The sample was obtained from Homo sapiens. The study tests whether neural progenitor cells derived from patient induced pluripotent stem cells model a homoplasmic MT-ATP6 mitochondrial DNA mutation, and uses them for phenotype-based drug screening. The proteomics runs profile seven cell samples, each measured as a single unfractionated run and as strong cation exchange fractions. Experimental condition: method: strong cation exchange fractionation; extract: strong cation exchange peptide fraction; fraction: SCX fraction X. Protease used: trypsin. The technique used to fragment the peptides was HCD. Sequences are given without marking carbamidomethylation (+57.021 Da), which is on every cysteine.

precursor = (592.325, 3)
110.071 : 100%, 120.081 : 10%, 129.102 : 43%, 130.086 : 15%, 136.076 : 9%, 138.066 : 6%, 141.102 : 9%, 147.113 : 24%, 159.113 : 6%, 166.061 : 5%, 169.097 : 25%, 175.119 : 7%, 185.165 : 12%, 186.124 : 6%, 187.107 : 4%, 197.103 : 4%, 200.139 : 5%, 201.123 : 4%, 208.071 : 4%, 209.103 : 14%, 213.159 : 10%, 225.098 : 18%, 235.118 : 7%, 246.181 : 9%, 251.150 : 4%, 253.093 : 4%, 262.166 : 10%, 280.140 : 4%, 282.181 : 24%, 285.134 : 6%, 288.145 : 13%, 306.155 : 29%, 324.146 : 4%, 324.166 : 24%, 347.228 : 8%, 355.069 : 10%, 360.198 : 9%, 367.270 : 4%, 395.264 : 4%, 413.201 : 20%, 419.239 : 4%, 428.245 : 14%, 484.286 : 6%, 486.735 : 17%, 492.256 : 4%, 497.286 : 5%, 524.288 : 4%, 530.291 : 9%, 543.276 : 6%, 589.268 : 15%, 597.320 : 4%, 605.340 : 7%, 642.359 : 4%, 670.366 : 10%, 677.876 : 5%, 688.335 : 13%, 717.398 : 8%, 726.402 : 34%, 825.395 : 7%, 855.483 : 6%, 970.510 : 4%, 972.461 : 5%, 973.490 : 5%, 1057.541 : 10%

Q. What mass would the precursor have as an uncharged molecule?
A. The calculation (m/z − 1.00728) × 3 returns 1773.953 Da.

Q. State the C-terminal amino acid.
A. Lysine [K].

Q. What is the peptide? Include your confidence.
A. VSHPALLSDGKWHTVK (confidence 0.99)

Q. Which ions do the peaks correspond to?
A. 110.07 is H immonium | 129.10 is y1-H2O | 130.09 is y1-NH3 | 147.11 is y1 | 159.11 is a2 | 169.10 is b2-H2O | 186.12 is internal GK | 187.11 is b2 | 197.10 is internal SH-CO | 201.12 is internal LS | 225.10 is internal SH | 235.12 is internal HP | 246.18 is y2 | 282.18 is internal PAL | 306.16 is b3-H2O | 324.15 is internal WH | 324.17 is b3 | 347.23 is y3 | 395.26 is internal PALL | 419.24 is y7-H2O²⁺ | 428.25 is y7²⁺ | 484.29 is y4 | 492.26 is b5 | 530.29 is y14³⁺ | 597.32 is internal PALLSD | 605.34 is b6 | 642.36 is y11²⁺ | 670.37 is y5 | 677.88 is y12²⁺ | 717.40 is y13-H2O²⁺ | 726.40 is y13²⁺ | 855.48 is y7 | 970.51 is y8 | 1057.54 is y9